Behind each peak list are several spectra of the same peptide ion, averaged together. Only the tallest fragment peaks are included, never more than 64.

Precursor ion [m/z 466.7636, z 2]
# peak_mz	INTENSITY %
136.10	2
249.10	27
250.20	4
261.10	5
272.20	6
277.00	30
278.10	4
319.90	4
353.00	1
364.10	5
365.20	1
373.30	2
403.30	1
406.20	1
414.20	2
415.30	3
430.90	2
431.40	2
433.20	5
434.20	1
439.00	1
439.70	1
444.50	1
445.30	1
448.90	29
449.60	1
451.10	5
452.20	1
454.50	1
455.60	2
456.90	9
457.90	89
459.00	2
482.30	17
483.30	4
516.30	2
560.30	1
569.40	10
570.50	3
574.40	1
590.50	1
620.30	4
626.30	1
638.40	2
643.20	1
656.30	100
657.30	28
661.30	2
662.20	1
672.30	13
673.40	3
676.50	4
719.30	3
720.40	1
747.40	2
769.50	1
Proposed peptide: YLSSPIPR
Est. probability: 99%
Modifications: none
Molecular formula: C43H69N11O12
Bond coverage: 4 of 7
Species: Rattus norvegicus
Matched peaks: 249.10: a2; 272.20: y2; 277.00: b2; 364.10: b3; 365.20: b3 isotope; 433.20: b4-18; 434.20: b4-18 isotope; 451.10: b4; 452.20: b4 isotope; 457.90: precursor-18^2; 482.30: y4; 483.30: y4 isotope; 569.40: y5; 570.50: y5 isotope; 656.30: y6; 657.30: y6 isotope; 661.30: b6; 662.20: b6 isotope

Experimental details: Taxon: Rattus norvegicus. Precursors were fragmented using CID. Fragments were measured at unit resolution, so match them within 0.5 m/z.